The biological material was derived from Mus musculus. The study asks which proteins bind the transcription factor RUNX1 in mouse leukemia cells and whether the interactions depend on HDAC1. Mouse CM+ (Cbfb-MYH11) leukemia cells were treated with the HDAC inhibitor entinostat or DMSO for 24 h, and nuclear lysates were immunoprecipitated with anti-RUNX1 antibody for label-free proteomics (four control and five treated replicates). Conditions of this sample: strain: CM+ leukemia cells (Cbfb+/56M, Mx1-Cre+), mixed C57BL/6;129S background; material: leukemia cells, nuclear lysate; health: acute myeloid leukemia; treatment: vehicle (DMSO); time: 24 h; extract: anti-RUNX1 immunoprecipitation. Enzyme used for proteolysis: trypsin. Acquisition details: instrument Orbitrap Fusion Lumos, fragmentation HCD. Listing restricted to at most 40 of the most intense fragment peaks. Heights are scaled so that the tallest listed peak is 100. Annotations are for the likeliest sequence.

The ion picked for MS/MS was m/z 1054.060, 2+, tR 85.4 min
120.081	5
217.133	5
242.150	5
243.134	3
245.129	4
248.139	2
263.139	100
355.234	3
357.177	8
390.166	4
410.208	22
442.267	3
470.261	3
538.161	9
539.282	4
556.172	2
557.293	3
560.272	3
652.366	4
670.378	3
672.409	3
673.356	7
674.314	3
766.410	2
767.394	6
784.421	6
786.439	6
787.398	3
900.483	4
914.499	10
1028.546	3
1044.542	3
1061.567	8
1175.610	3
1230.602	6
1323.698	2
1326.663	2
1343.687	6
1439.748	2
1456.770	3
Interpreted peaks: 263.14 is y2, 410.21 is y3, 1323.70 is y11, 243.13 is b2, 357.18 is b3, 470.26 is b4, 557.29 is b5, 670.38 is b6, 784.42 is b7, 1044.54 is b9, 1230.60 is b11, 1343.69 is b12, 1456.77 is b13, 245.13 is y2-H2O, 539.28 is b5-H2O, 652.37 is b6-H2O, 766.41 is b7-H2O, 767.39 is b7-NH3, 1326.66 is b12-NH3, 1439.75 is b13-NH3, 442.27 is a4, 242.15 is internal LQ, 355.23 is internal LLQ, 390.17 is internal PYE, 560.27 is internal PYEGL, 673.36 is internal PYEGLL, 120.08 is imm(F)
Interpretation: LENLSLNPYEGLLLQFPF
P(correct): 0.99
PTMs: none
Formula: C101H151N21O28
Protein match: Amino acid transporter heavy chain SLC3A2 (Slc3a2, P10852)
Protein positions: 507-524
Organism: Mus musculus
Measured neutral mass: 2106.105 Da